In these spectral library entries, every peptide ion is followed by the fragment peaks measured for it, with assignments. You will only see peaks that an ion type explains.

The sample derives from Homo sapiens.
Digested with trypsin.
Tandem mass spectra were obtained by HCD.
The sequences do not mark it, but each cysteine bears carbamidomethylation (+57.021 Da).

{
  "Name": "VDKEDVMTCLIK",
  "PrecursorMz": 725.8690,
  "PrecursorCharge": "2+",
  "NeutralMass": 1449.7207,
  "mz_array": [129.103, 130.087, 133.044, 147.113, 187.108, 215.103, 240.134, 244.130, 258.147, 260.197, 262.088, 325.185, 343.198, 373.282, 375.170, 454.230, 472.239, 488.200, 506.209, 533.310, 569.256, 587.269, 634.361, 676.342, 686.340, 765.399, 864.474, 979.495, 1078.472, 1090.539, 1091.519, 1108.538, 1191.554],
  "intensity_array": [100, 20, 9, 37, 5, 5, 4, 20, 2, 19, 2, 5, 3, 5, 3, 9, 22, 4, 3, 12, 4, 20, 13, 4, 9, 24, 22, 45, 4, 5, 4, 52, 4],
  "annotation": ["y1-H2O", "y1-NH3", "C(cam) immonium", "y1", "a2", "b2", "int(KE-H2O)", "int(DK)", "int(KE)", "y2", "int(TC)", "b3-H2O", "b3", "y3", "int(TCL)", "b4-H2O", "b4", "int(DKED)", "int(MTCL)", "y4", "b5-H2O", "b5", "y5", "y11++", "b6", "y6", "y7", "y8", "b9", "y9-H2O", "y9-NH3", "y9", "b10"]
}
Probability correct: 0.99

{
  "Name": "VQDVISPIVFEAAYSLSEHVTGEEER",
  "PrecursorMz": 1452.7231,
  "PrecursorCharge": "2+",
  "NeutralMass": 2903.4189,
  "mz_array": [175.120, 211.109, 215.103, 228.135, 244.094, 304.163, 310.213, 328.188, 343.163, 414.237, 433.207, 442.233, 456.246, 527.318, 555.317, 619.271, 624.338, 642.345, 720.318, 819.387, 852.484, 951.556, 952.560, 956.447, 1085.497, 1132.061, 1132.567, 1172.522, 1175.568, 1227.670, 1232.122, 1281.644, 1282.151, 1339.153, 1372.637, 1443.722, 1444.223, 1535.718, 1606.738, 1677.778, 1953.885, 1954.886, 2263.076, 2264.085],
  "intensity_array": [24, 7, 7, 42, 20, 27, 7, 23, 100, 28, 24, 67, 34, 8, 42, 25, 21, 34, 74, 28, 26, 31, 31, 49, 22, 43, 66, 52, 63, 9, 10, 22, 66, 11, 51, 19, 72, 51, 23, 30, 30, 48, 19, 29],
  "annotation": ["y1", "b2-NH3", "int(DV)", "b2", "int(QD)", "y2", "int(PIV)", "int(DVI)", "b3", "a4", "y3", "b4", "int(QDVI)", "a5", "b5", "y5", "b6-H2O", "b6", "y6", "y7", "b8", "b9", "b9 13C", "y8", "y9", "y20++", "y20++ 13C", "y10", "y21++", "b11", "y22++", "y23++", "y23++ 13C", "y24++", "y12", "prec-H2O++", "prec-NH3++", "y13", "y14", "y15", "y17", "y17 13C", "y20", "y20 13C"]
}
Probability correct: 0.99